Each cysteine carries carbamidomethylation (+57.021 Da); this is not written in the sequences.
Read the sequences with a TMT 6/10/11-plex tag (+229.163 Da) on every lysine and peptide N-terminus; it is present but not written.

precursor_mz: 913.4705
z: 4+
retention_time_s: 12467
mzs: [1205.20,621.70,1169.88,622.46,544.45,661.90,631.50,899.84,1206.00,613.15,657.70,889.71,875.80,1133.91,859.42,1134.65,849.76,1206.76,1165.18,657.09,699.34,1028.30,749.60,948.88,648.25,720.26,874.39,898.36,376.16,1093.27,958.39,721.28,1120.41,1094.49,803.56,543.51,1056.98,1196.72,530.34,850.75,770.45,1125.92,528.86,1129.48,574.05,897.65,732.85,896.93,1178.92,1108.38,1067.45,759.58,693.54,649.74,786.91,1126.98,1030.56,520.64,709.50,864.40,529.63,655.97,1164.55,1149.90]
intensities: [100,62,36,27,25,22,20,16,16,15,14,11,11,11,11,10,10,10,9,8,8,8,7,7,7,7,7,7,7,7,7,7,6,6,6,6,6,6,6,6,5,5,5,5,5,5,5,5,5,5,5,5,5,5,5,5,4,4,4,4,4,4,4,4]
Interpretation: GAS[Phospho]PVPESSLTADLLSVDAFAAPSPASTASPAK
How sure: tentative
Other possibilities: GASPVPESSLTADLLSVDAFAAPS[Phospho]PASTASPAK [speculative]; GASPVPESSLTADLLSVDAFAAPSPAS[Phospho]TASPAK [speculative]
Measured neutral mass: 3649.853 Da
Ions assigned (first sequence): 544.45 (y3), 621.70 (y11²⁺), 631.50 (y4), 657.70 (y12²⁺), 803.56 (y6), 859.42 (y16²⁺), 1133.91 (b20²⁺), 1169.88 (b21²⁺), 1205.20 (b22²⁺)

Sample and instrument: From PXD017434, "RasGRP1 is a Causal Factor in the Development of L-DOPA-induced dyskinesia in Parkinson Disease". Species of origin: Mus musculus. Sample details: material: striatum; treatment: L-DOPA; extract: phosphopeptide enrichment (Fe-NTA). Proteins were subjected to digestion with trypsin. Data were collected with CID fragmentation on Orbitrap Fusion. Fragment m/z values are accurate only to about 0.5.